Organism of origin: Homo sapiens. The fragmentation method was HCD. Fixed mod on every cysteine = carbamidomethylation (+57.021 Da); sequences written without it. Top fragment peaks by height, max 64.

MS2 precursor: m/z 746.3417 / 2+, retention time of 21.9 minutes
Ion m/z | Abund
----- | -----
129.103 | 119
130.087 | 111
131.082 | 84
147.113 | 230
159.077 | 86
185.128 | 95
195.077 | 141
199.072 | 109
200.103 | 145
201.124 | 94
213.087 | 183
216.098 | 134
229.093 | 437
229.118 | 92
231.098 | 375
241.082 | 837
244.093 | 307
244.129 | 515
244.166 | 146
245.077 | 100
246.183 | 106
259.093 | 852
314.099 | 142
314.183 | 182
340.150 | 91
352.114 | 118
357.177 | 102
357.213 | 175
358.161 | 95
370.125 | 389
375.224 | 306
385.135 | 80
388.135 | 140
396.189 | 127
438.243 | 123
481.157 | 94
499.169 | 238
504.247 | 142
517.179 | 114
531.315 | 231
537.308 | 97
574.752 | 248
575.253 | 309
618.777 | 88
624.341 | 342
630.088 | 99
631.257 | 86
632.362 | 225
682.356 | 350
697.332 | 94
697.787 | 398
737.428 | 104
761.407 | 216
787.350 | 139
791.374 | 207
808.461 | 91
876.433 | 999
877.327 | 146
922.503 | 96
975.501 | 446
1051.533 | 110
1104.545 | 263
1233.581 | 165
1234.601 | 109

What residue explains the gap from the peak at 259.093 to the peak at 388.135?
The match is glutamate (E): gap 129.042, residue mass 129.043.

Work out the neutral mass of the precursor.
Taking the proton mass 1.00728 off the m/z and then multiplying by 2 gives 1490.669 Da.

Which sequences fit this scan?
{"EEEEVDETGVEVK": "high, 99%"}

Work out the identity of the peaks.
129.103 [y1-H2O], 130.087 [y1-NH3], 131.082 [int(TG-CO)], 147.113 [y1], 159.077 [int(TG)], 201.124 [int(EV-CO)], 229.118 [int(EV)], 231.098 [a2], 241.082 [b2-H2O], 245.077 [int(DE)], 246.183 [y2], 259.093 [b2], 340.150 [int(EEV-H2O)], 357.213 [y3-H2O], 358.161 [int(EEV)], 370.125 [b3-H2O], 375.224 [y3], 388.135 [b3], 499.169 [b4-H2O], 517.179 [b4], 531.315 [y5], 632.362 [y6], 761.407 [y7], 876.433 [y8], 975.501 [y9], 1104.545 [y10], 1233.581 [y11]

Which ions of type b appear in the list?
b2, b3 and b4.

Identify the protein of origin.
Nascent polypeptide-associated complex subunit alpha (NACA, Q13765), residues 167 to 179 (other genes whose proteins hold it: 1).